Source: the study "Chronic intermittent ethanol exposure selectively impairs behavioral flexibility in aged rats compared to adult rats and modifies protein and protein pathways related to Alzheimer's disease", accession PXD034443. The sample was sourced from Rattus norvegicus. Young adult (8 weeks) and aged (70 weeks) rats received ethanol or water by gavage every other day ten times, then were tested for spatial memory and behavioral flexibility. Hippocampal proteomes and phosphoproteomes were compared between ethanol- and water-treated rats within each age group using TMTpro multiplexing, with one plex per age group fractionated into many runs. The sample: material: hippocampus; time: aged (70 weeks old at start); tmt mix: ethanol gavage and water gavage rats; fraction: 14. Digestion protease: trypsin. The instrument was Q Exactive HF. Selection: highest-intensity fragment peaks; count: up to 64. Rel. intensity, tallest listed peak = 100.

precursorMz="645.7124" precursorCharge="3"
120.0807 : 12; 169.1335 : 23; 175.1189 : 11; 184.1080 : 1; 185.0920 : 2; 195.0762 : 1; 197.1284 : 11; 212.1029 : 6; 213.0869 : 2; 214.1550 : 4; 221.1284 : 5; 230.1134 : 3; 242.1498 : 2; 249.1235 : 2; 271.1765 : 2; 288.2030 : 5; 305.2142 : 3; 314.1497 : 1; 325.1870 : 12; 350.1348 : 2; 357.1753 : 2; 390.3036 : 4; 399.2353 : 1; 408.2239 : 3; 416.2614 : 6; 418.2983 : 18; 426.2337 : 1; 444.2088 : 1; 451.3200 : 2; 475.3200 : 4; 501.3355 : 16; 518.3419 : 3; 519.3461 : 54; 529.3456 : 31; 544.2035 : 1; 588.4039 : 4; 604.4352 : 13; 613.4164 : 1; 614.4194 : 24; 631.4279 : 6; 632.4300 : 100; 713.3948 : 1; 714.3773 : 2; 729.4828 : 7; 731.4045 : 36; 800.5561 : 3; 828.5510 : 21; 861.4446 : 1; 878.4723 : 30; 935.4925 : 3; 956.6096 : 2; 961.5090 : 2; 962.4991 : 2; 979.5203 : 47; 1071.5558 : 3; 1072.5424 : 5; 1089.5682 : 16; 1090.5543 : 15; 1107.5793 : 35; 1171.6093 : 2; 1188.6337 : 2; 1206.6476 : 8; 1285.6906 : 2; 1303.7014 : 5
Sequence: (tmtpro)-ITIPVQTFSN(deam)LQIR
Posterior probability: 98%
Calculated monoisotopic mass: 1934.1162 Da | Error: -0.4 ppm | Explained intensity: 93% | Bond coverage: 12 of 13 | Organism: Rattus norvegicus | Measured neutral mass: 1934.115 Da | Order not shown by the fragments: S9-N10
Fragment annotation:
| m/z | ion |
|---|---|
| 175.1189 | y1 |
| 288.2030 | y2 |
| 416.2614 | y3 |
| 529.3456 | y4 |
| 731.4045 | y6 |
| 878.4723 | y7 |
| 979.5203 | y8 |
| 1107.5793 | y9 |
| 1206.6476 | y10 |
| 1303.7014 | y11 |
| 418.2983 | b1 |
| 519.3461 | b2 |
| 632.4300 | b3 |
| 729.4828 | b4 |
| 828.5510 | b5 |
| 956.6096 | b6 |
| 271.1765 | y2-NH3 |
| 399.2353 | y3-NH3 |
| 713.3948 | y6-H2O |
| 714.3773 | y6-NH3 |
| 861.4446 | y7-NH3 |
| 961.5090 | y8-H2O |
| 962.4991 | y8-NH3 |
| 1089.5682 | y9-H2O |
| 1090.5543 | y9-NH3 |
| 1188.6337 | y10-H2O |
| 1285.6906 | y11-H2O |
| 501.3355 | b2-H2O |
| 614.4194 | b3-H2O |
| 390.3036 | a1 |
| 604.4352 | a3 |
| 800.5561 | a5 |
| 169.1335 | int(PV-CO) |
| 197.1284 | int(PV) |
| 212.1029 | int(QT-H2O) |
| 214.1550 | int(LQ-CO) |
| 221.1284 | int(TF-CO) |
| 230.1134 | int(QT) |
| 242.1498 | int(LQ) |
| 249.1235 | int(TF) |
| 325.1870 | int(PVQ) |
| 350.1348 | int(FSN(deam)) |
| 357.1753 | int(N(deam)LQ) |
| 426.2337 | int(PVQT) |
| 444.2088 | int(SN(deam)LQ) |
| 120.0807 | immonium F |
| 305.2142 | tag ion |